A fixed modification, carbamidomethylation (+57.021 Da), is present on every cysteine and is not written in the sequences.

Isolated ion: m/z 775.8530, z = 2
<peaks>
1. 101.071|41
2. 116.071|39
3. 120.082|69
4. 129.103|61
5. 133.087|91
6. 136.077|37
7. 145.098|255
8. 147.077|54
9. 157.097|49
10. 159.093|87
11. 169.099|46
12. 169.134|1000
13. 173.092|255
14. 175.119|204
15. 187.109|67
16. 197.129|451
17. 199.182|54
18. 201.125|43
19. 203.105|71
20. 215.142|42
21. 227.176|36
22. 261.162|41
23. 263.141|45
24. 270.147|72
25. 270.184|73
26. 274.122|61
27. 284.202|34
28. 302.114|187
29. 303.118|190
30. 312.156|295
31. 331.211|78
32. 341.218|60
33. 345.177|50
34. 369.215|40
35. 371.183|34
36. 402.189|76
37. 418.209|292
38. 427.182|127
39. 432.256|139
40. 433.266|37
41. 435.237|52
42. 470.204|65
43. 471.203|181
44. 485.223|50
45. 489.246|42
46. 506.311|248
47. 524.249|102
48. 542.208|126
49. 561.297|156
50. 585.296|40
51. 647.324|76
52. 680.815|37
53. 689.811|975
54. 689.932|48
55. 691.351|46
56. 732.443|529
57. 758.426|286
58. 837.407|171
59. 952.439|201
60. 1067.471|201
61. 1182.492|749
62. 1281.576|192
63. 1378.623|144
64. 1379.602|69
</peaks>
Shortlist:
1) TAPVDDDFEETGVR (prob. 99%)
Intensity explained: 63% | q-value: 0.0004
Explained peaks: immonium F at 120.082, int(GV-CO) at 129.103, a2 at 145.098, int(GV) at 157.097, int(AP) at 169.099, int(PV-CO) at 169.134, b2 at 173.092, y1 at 175.119, int(PV) at 197.129, b3 at 270.147, int(PVD) at 312.156, y3 at 331.211, a4 at 341.218, b4 at 369.215, int(PVDD) at 427.182, y4 at 432.256, int(PVDDD) at 542.208, y5 at 561.297, y12-H2O++ at 680.815, y12++ at 689.811, y7 at 837.407, y8 at 952.439, y9 at 1067.471, y10 at 1182.492, y11 at 1281.576, y12 at 1378.623

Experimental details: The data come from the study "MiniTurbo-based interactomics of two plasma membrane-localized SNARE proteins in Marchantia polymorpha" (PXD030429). The sample was sourced from Marchantia polymorpha. The study sets up miniTurbo-based proximity biotin labelling in the liverwort Marchantia polymorpha, using the plasma membrane SNARE proteins MpSYP12A and MpSYP13B as baits. Streptavidin pulldowns are compared with a Myc co-immunoprecipitation approach to identify candidate interactors of each SNARE. The proteins were cleaved with trypsin. MS instrument: Q Exactive | fragmentation: HCD.